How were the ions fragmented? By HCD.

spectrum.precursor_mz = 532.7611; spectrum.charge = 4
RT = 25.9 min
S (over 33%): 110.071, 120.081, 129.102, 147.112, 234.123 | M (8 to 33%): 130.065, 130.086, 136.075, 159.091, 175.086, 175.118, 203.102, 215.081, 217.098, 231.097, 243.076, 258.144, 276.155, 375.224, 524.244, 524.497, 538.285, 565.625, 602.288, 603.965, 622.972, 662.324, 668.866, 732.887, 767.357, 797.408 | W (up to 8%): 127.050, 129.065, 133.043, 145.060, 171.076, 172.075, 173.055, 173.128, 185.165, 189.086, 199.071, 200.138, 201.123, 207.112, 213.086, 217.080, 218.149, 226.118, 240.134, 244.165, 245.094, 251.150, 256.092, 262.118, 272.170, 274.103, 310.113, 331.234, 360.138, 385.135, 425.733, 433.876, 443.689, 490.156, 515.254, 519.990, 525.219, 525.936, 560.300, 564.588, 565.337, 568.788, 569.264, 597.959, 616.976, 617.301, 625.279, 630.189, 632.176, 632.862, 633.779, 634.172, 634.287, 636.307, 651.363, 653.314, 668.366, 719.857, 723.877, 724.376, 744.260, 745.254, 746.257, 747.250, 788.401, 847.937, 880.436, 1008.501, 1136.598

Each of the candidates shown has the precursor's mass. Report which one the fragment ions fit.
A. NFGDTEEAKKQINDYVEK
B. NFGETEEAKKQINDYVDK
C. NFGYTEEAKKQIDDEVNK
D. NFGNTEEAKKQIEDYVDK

A, i.e. NFGDTEEAKKQINDYVEK. The matched b and y ions number 17 for A, 4 for B, 4 for C and 5 for D.

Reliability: 99%
Ions assigned: imm(F) 120.08, y1-H2O 129.10, y1-NH3 130.09, imm(Y) 136.08, internal GD-CO 145.06, y1 147.11, internal GD 173.06, internal DT-CO 189.09, internal DT-H2O 199.07, internal AK 200.14, internal TE-CO 203.10, internal TE-H2O 213.09, internal DT 217.08, internal TE 231.10, a2 234.12, b2-NH3 245.09, internal GDT-H2O 256.09, y2-H2O 258.14, b2 262.12, internal GDT 274.10, y2 276.16, internal TEE 360.14, y3 375.22, y4 538.29, y14 3+ 565.63, y15 3+ 603.97, y16 3+ 622.97, y5 653.31, y11 2+ 668.37, y11 2+ 13C 668.87, y12-H2O 2+ 723.88, y12-NH3 2+ 724.38, y12 2+ 732.89, y6 767.36, y13-H2O 2+ 788.40, y13 2+ 797.41, y14 2+ 847.94, y7 880.44, y8 1008.50, y9 1136.60